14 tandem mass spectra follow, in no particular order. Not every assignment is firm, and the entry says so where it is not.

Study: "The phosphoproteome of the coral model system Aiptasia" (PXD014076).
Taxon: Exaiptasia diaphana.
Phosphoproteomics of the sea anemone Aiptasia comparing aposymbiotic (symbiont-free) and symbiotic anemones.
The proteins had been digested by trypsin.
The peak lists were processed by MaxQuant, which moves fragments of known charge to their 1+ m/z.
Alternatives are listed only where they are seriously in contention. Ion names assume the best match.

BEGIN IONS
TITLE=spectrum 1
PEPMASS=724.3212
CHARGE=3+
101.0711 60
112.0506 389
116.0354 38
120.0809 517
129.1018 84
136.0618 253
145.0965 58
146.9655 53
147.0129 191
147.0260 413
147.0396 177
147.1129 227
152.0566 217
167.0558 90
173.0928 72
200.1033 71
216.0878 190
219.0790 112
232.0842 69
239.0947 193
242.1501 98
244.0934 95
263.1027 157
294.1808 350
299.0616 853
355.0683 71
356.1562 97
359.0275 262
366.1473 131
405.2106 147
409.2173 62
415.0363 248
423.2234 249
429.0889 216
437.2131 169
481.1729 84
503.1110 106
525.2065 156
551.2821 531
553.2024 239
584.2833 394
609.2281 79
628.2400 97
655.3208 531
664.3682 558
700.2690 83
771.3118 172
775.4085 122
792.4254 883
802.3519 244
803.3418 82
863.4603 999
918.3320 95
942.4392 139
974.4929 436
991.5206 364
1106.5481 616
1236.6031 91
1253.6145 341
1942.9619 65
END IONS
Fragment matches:
- y1 +K, 147.11
- y2 +F, 294.18
- y3 +E, 423.22
- y4 +Q, 551.28
- y5 +I, 664.37
- y6 +Q, 792.43
- y7 +A, 863.46
- y8 +Q, 991.52
- y9 +D, 1106.55
- y10 +F, 1253.61
- b2 +AT, 173.09
- b5 +S(+79.97)NV, 553.20
- b6 +F, 700.27
- b7 +A, 771.31
- y1-H2O, 129.10
- y3-H2O, 405.21
- y8-NH3, 974.49
- b4-H3PO4, 356.16
- a2, 145.10
- a5, 525.21
- internal QA, 200.10
- internal AM(+15.99), 219.08
- internal QI, 242.15
- internal DQ, 244.09
- internal FD, 263.10
- internal FAM(+15.99), 366.15
- internal AM(+15.99)FD, 481.17
- imm Q, 101.07
- imm F, 120.08
Possible identities:
#1 ATS(+79.97)NVFAM(+15.99)FDQAQIQEFK	strong
#2 AT(+79.97)SNVFAM(+15.99)FDQAQIQEFK	very weak
Intensity explained: 56%
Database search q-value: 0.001
Order not fixed by the main ion series: A1-T2, S3-V5

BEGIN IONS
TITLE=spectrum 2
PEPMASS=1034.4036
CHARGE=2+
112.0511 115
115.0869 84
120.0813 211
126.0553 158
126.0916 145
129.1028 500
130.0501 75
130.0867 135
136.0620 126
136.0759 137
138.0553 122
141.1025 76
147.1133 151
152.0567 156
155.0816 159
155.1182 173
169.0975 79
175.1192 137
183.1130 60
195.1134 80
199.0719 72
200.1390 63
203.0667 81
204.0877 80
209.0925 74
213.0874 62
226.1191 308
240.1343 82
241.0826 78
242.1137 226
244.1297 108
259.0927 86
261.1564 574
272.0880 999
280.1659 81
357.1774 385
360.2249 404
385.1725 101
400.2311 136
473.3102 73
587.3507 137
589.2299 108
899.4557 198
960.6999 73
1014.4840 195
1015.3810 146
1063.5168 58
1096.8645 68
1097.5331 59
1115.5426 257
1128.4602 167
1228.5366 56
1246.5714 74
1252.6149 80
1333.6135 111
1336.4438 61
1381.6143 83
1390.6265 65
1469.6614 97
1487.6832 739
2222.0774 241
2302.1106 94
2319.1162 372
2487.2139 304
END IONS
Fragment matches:
- y1 +K, 147.11
- y2 +N, 261.16
- y3 +V, 360.22
- y4 +I, 473.31
- y5 +N, 587.35
- b2 +SD, 203.07
- y1-H2O, 129.10
- y1-NH3, 130.09
- y2-NH3, 244.13
- y8-H3PO4, 899.46
- y9-H3PO4, 1014.48
- y10-H3PO4, 1115.54
- y11-H3PO4, 1246.57
- y12-H3PO4, 1333.61
- y13-H3PO4, 1390.63
- y14-H3PO4, 1487.68
- b3-H3PO4, 272.09
- b4-H3PO4, 385.17
- internal PG, 155.08
- internal PGS, 242.11
- internal ENI, 357.18
- internal PGSMTD, 589.23
Possible identities:
#1 SDS(+79.97)LPGSMTDS(+79.97)NENIVNK	strong
Intensity explained: 54%
Protein match: SH3 domain-containing protein (A0A913XVW7)
Order not fixed by the main ion series: S1-D2, S3-E13

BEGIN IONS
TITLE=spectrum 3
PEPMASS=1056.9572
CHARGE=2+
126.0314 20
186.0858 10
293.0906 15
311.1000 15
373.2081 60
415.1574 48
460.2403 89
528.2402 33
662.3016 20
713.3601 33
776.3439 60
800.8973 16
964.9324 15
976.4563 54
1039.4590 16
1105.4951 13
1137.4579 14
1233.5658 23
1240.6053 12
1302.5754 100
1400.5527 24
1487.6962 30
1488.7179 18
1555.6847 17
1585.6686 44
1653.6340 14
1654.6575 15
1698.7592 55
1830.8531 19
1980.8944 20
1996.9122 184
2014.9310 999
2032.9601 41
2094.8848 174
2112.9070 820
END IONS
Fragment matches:
- y3 +PEK, 373.21
- y4 +S, 460.24
- y6 +SD, 662.30
- y7 +N, 776.34
- y9 +SI, 976.46
- y10 +E, 1105.50
- y11 +Q, 1233.57
- y12 +S(+79.97), 1400.55
- y14 +GK, 1585.67
- y15 +I, 1698.76
- b2 +AN, 186.09
- b4 +ND, 415.16
- b5 +I, 528.24
- b7 +GK, 713.36
- b10 +S(+79.97)QE, 1137.46
- y12-H3PO4, 1302.58
- y14-H3PO4, 1487.70
- y15-H3PO4++, 800.90
- b15-H3PO4, 1555.68
- precursor, 2112.91
Possible identities:
#1 ANNDIGKS(+79.97)QESINSDSPEK	very strong
Intensity explained: 50%
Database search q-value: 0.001
Protein match: Kinectin-like (A0A913YVC4)
Order not fixed by the main ion series: A1-N2, N3-D4, G6-K7, S11-I12, S14-D15, P17-K19

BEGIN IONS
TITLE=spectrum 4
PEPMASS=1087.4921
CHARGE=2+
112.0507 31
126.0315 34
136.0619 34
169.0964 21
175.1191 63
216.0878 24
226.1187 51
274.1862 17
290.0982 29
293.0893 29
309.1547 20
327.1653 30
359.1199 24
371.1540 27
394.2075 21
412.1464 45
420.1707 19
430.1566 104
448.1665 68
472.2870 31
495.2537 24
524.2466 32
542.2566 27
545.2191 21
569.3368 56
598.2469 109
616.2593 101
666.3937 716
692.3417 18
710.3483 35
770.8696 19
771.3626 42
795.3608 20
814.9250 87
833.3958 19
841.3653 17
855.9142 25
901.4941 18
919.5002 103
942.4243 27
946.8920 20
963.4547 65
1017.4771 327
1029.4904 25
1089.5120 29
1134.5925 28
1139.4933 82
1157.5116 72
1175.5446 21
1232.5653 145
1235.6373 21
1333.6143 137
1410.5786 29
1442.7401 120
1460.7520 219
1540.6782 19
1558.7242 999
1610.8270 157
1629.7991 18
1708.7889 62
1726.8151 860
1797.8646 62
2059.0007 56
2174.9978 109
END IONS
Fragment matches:
- y1 +R, 175.12
- y2 +V, 274.19
- y4 +PT, 472.29
- y5 +P, 569.34
- y6 +P, 666.39
- y7 +S(+79.97), 833.40
- y9 +PS, 1017.48
- y11 +SA, 1175.54
- y12 +G, 1232.57
- y13 +T, 1333.61
- y15 +PQ, 1558.72
- y17 +PA, 1726.82
- y18 +A, 1797.86
- b3 +SDS, 290.10
- b5 +SA, 448.17
- b6 +P, 545.22
- b7 +A, 616.26
- b9 +PQ, 841.37
- b10 +T, 942.42
- b13 +GSA, 1157.51
- y9-H3PO4, 919.50
- y12-H3PO4, 1134.59
- y13-H3PO4, 1235.64
- y15-H3PO4, 1460.75
- y17-H2O, 1708.79
- y17-H3PO4++, 814.93
- b4-H2O, 359.12
- b5-H2O, 430.16
- b7-H2O, 598.25
- b13-H2O, 1139.49
- a5, 420.17
- internal AP, 169.10
- internal PQ, 226.12
- internal PQT-H2O, 309.15
- internal PQT, 327.17
- internal PAPQ, 394.21
- internal PAPQT, 495.25
- internal PQTGSA, 542.26
Possible identities:
#1 SDSSAPAPQTGSAPSS(+79.97)PPPTVR	strong
Intensity explained: 82%
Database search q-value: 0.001
Protein match: PX domain-containing protein (A0A913XZK5)
Order not fixed by the main ion series: S1-S3, P8-Q9, S12-A13, P14-S15, P19-T20

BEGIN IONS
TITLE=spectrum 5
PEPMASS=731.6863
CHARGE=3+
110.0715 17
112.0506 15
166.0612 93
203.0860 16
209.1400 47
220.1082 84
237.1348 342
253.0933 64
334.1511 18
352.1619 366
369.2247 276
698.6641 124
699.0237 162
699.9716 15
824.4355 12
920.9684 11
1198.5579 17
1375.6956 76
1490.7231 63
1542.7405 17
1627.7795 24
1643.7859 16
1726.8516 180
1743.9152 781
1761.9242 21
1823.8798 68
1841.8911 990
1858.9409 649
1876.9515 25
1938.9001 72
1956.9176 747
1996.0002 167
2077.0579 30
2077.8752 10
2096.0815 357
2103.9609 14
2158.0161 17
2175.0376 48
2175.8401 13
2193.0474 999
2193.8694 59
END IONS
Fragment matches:
- y3 +PPR, 369.22
- y11, 1198.56
- y14 +TSR, 1542.74
- y15 +T, 1643.79
- y17 +PT, 1841.89
- y18 +D, 1956.92
- y19+++ +H, 698.66
- b2 +VH, 237.13
- b3 +D, 352.16
- y17-H3PO4, 1743.92
- y18-H3PO4, 1858.94
- y18-H2O, 1938.90
- y19-H3PO4, 1996.00
- b3-H2O, 334.15
- b17-H3PO4, 1726.85
- a2, 209.14
- precursor-H3PO4+++, 699.02
- precursor, 2193.05
- internal HD, 253.09
- imm H, 110.07
Possible identities:
#1 VHDPTTTSRPVSGPPQS(+79.97)PPR	moderate
#2 VHDPTTTSRPVS(+79.97)GPPQSPPR	very weak
Protein match: Msx2-interacting protein (A0A913YPX2)

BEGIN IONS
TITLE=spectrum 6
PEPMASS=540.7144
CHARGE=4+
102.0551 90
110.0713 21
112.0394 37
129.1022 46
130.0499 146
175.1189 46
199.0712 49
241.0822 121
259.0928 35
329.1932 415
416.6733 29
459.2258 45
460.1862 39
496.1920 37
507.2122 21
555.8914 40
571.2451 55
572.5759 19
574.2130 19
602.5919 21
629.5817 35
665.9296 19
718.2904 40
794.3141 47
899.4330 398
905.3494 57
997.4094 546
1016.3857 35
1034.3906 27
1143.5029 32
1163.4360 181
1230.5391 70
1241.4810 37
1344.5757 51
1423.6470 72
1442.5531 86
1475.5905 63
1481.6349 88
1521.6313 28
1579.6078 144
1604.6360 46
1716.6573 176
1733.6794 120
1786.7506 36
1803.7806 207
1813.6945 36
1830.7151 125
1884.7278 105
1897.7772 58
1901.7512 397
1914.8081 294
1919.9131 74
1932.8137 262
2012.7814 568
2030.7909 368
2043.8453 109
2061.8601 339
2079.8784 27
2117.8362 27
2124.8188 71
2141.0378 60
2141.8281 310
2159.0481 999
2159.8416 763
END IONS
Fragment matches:
- y1 +R, 175.12
- y3 +PG, 329.19
- y4 +S(+79.97), 496.19
- y8, 997.41
- y10 +ED, 1241.48
- y12 +NS, 1442.55
- y13 +H, 1579.61
- y14 +H, 1716.66
- y15 +N, 1830.72
- y16 +A, 1901.75
- y17 +E, 2030.79
- b1 +(+42.01)-S, 130.05
- b2 +E, 259.09
- b6, 718.29
- b7++ +N, 416.67
- b8++ +S, 460.19
- b10 +ED, 1163.44
- y8-H3PO4, 899.43
- y10-H3PO4, 1143.50
- y11-H3PO4, 1230.54
- y12-H3PO4, 1344.58
- y13-H3PO4, 1481.63
- y15-NH3, 1813.69
- y16-H3PO4, 1803.78
- y16-NH3, 1884.73
- y17-H3PO4, 1932.81
- y17-H2O, 2012.78
- b2-H2O, 241.08
- b15-H3PO4, 1733.68
- a1, 102.06
- precursor, 2159.84
- imm H, 110.07
Possible identities:
#1 (+42.01)-SEANHHNSEDTREDS(+79.97)PGR	very strong
Intensity explained: 64%
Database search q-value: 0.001
Protein match: RRM domain-containing protein (A0A913WWF5)
Order not fixed by the main ion series: E9-D10, T11-D14, P16-G17

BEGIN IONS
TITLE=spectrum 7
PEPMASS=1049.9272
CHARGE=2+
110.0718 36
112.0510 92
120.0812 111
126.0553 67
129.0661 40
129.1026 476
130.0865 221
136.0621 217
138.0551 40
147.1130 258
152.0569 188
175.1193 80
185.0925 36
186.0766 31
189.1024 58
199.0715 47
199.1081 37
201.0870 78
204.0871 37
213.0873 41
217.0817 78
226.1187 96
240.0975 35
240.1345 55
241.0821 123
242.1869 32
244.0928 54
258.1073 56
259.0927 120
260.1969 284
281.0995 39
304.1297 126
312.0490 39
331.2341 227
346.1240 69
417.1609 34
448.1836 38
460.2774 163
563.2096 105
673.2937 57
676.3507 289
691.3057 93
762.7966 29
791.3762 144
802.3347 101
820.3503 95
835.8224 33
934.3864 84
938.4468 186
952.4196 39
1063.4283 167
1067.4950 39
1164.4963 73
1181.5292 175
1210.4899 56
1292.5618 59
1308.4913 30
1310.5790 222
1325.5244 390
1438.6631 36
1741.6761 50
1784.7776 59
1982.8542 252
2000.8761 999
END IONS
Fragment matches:
- y1 +K, 147.11
- y2 +L, 260.20
- y3 +A, 331.23
- y4 +E, 460.28
- y6 +SE, 676.35
- y7 +D, 791.38
- y8 +F, 938.45
- y9 +E, 1067.50
- y10 +N, 1181.53
- y11 +E, 1310.58
- y12 +K, 1438.66
- y16, 1784.78
- b11, 1308.49
- y1-H2O, 129.10
- y1-NH3, 130.09
- y2-H2O, 242.19
- y10-NH3, 1164.50
- y11-H2O, 1292.56
- b3-H3PO4, 304.13
- b5-H3PO4, 448.18
- b6-H3PO4, 563.21
- b7-H3PO4, 691.31
- b8-H3PO4, 820.35
- b9-H3PO4, 934.39
- b10-H3PO4, 1063.43
- b11-H3PO4, 1210.49
- b12-H3PO4, 1325.52
- b15-H3PO4++, 835.82
- b16-H3PO4, 1741.68
- internal SE-H2O, 199.07
- internal EA, 201.09
- internal SE, 217.08
- internal EE-H2O, 241.08
- internal EN, 244.09
- internal EE, 259.09
- internal SEE, 346.12
- internal SEEA, 417.16
- imm F, 120.08
Possible identities:
#1 S(+79.97)FSSGDKENEFDSEEALK	moderate
#2 SFS(+79.97)SGDKENEFDSEEALK	very weak
#3 SFSS(+79.97)GDKENEFDSEEALK	very weak

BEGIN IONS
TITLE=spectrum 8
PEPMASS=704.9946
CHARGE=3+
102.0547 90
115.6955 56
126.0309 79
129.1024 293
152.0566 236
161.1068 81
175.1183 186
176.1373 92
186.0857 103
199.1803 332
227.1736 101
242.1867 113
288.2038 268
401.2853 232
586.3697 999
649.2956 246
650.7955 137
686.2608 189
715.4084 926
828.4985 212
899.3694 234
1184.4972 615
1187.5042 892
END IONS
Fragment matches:
- y1 +R, 175.12
- y2 +I, 288.20
- y3 +L, 401.29
- y5 +NA, 586.37
- y6 +E, 715.41
- y7 +L, 828.50
- b2 +LK, 242.19
- b11-H3PO4, 1187.50
- b12-H3PO4++, 650.80
- internal NA, 186.09
- internal LI-CO, 199.18
- internal LI, 227.17
- imm E, 102.05
Possible identities:
#1 LKESEEEAS(+79.97)SDLENALIR	very weak
#2 LKESEEEASS(+79.97)DLENALIR	very weak
#3 LKES(+79.97)EEEASSDLENALIR	very weak
Protein match: Rootletin-like coiled-coil domain-containing protein (A0A913X998)

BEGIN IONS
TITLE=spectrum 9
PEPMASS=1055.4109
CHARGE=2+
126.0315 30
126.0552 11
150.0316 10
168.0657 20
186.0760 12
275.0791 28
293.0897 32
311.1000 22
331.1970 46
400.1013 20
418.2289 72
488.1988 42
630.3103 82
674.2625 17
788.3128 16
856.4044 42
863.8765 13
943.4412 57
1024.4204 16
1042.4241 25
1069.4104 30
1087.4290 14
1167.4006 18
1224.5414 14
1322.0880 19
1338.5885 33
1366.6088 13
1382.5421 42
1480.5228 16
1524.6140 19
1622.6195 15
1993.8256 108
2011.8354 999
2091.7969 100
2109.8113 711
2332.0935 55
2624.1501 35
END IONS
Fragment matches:
- y3 +PSK, 331.20
- y4 +S, 418.23
- y6 +PD, 630.31
- y8 +PE, 856.40
- y9 +S, 943.44
- y16, 1622.62
- b4, 488.20
- b6 +GE, 674.26
- b8 +GG, 788.31
- b14, 1480.52
- y12-H3PO4, 1224.54
- y14-H3PO4, 1338.59
- b11-H3PO4, 1069.41
- b14-H3PO4, 1382.54
- precursor, 2109.81
Possible identities:
#1 KDEDGEGGPS(+79.97)DSPEPDSPSK	weak
#2 KDEDGEGGPSDS(+79.97)PEPDSPSK	very weak
Protein match: Class II aldolase/adducin N-terminal domain-containing protein (A0A913WXE9)

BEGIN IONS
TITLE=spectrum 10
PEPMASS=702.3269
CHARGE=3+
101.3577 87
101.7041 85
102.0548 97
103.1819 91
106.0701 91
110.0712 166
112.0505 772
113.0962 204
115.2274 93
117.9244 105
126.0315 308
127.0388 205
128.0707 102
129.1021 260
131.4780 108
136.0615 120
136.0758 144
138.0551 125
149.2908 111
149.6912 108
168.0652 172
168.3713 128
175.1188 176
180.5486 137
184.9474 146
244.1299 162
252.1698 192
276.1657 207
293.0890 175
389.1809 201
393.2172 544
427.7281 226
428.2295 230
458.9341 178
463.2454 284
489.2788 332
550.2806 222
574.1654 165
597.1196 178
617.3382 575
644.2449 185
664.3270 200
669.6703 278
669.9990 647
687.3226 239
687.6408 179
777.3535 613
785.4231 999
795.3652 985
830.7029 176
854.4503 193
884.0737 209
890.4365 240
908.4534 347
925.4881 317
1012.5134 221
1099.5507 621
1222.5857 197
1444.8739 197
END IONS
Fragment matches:
- y1 +R, 175.12
- y2 +T, 276.17
- y4 +NV, 489.28
- y5 +Q, 617.34
- y7 +PA, 785.42
- y7++, 393.22
- b7, 795.37
- b8 +L, 908.45
- y8-H3PO4, 854.45
- y8-H3PO4++, 427.73
- y9-H3PO4, 925.49
- y9-H3PO4++, 463.25
- y10-H3PO4, 1012.51
- y11-H3PO4, 1099.55
- y11-H3PO4++, 550.28
- b7-H2O, 777.35
- b7-H2O++, 389.18
- b8-H2O, 890.44
- b12-H3PO4, 1222.59
- precursor-H3PO4+++, 669.67
- imm E, 102.05
- imm H, 110.07
- y8-H3PO4++ 13C, 428.23
- precursor-H3PO4+++ 13C, 670.00
Possible identities:
#1 HELVNDSLSSAS(+79.97)PAQNVTR	very strong
Intensity explained: 59%
Protein match: ARID domain-containing protein (A0A913Y4F2)
Order not fixed by the main ion series: H1-S7, S9-S12, P13-A14, N16-V17

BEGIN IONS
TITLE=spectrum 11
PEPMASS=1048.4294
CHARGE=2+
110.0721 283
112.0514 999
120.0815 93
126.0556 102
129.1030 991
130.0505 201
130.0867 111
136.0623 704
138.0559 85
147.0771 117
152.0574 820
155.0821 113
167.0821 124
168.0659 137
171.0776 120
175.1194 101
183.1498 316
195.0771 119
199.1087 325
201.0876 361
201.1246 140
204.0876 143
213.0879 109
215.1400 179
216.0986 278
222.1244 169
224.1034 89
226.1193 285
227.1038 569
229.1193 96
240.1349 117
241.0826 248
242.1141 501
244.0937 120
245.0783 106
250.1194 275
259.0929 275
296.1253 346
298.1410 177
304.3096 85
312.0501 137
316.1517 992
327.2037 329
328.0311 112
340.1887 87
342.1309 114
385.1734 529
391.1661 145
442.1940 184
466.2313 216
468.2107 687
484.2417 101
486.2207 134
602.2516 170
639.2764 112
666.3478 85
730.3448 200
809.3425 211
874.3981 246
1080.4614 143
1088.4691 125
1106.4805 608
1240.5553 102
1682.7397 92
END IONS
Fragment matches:
- y3 +PEA, 316.15
- b3 +SGP, 242.11
- b5 +LE, 484.24
- b8 +M(+15.99)DK, 874.40
- b12, 1240.56
- y2-H2O, 201.09
- y3-H2O, 298.14
- y4-H3PO4, 385.17
- y5-H3PO4, 486.22
- b3-H2O, 224.10
- b5-H2O, 466.23
- b17-H3PO4, 1682.74
- internal PLE, 340.19
- internal M(+15.99)DK, 391.17
- internal PLEM(+15.99)D, 602.25
- internal PLEM(+15.99)DK, 730.34
Possible identities:
#1 SGPLEM(+15.99)DKPPGDGNTTS(+79.97)PEA	moderate
#2 SGPLEM(+15.99)DKPPGDGNT(+79.97)TSPEA	very weak

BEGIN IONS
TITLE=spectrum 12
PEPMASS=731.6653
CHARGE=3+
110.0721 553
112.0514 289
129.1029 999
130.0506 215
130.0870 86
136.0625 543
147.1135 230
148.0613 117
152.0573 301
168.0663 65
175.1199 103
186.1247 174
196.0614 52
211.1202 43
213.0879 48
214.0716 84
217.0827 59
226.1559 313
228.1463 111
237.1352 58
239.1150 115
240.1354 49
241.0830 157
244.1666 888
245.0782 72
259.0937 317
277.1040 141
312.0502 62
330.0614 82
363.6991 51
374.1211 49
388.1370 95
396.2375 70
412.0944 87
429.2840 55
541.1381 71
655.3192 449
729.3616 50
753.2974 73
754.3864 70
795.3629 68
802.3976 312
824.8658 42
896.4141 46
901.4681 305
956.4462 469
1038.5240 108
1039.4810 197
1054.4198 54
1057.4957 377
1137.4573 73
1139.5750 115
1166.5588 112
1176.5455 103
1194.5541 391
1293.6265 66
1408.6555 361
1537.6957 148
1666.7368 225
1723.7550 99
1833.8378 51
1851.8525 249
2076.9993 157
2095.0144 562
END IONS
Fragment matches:
- y1 +K, 147.11
- y2 +P, 244.17
- y4 +GK, 429.28
- y7 +DEE, 802.40
- y8 +V, 901.47
- y9 +H, 1038.52
- y10 +T, 1139.58
- b2 +RA, 228.15
- b7, 753.30
- b10 +VSD, 1054.42
- y1-H2O, 129.10
- y1-NH3, 130.09
- y2-H2O, 226.16
- b2-NH3, 211.12
- b4-H3PO4, 396.24
- b7-H3PO4, 655.32
- b8-H3PO4, 754.39
- b10-H3PO4, 956.45
- b11-H3PO4, 1057.50
- b11-H2O, 1137.46
- b12-H3PO4, 1194.55
- b13-H3PO4, 1293.63
- b14-H3PO4, 1408.66
- b15-H3PO4, 1537.70
- b16-H3PO4, 1666.74
- b17-H3PO4, 1723.76
- b18-H3PO4, 1851.85
- internal GK, 186.12
- internal DT, 217.08
- internal HV, 237.14
- internal TH, 239.12
- internal EE-H2O, 241.08
- internal DE, 245.08
- internal EE, 259.09
- internal DEE, 374.12
- imm H, 110.07
Possible identities:
#1 RAS(+79.97)VGSDVSDTHVDEEGKPK	moderate
#2 RASVGS(+79.97)DVSDTHVDEEGKPK	very weak
Protein match: Uncharacterized protein (A0A913XAP5)

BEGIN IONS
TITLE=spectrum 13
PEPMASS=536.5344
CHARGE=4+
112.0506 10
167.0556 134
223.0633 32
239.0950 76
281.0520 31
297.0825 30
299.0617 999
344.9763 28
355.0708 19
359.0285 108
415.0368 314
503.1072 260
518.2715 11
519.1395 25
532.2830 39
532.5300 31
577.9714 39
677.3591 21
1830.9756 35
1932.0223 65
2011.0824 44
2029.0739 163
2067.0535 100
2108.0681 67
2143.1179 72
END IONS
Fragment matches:
- y15+++, 577.97
- y16 +V, 1830.98
- y17 +T, 1932.02
- y18 +P, 2029.07
- y18-H2O, 2011.08
- precursor-NH3++++, 532.28
- precursor, 2143.12
- precursor-NH3++++ 13C, 532.53
Possible identities:
#1 NPTVTKES(+79.97)PKKPAAQEPLK	weak
#2 NPTVT(+79.97)KESPKKPAAQEPLK	very weak

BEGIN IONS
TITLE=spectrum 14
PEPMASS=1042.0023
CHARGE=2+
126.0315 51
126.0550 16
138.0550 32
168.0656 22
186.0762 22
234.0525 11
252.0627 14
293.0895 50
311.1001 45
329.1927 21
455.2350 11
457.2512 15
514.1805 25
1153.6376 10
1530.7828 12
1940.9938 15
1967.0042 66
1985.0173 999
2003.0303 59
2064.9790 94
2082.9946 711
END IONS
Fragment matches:
- y3 +PGR, 329.19
- y4 +Q, 457.25
- y10, 1153.64
- y13 +FTE, 1530.78
- b4-H3PO4, 455.24
- precursor, 2082.99
Possible identities:
#1 TRQS(+79.97)FTEENVQLIQPGR	weak
#2 T(+79.97)RQSFTEENVQLIQPGR	very weak
Protein match: Phospholipid scramblase (A0A913XQE6)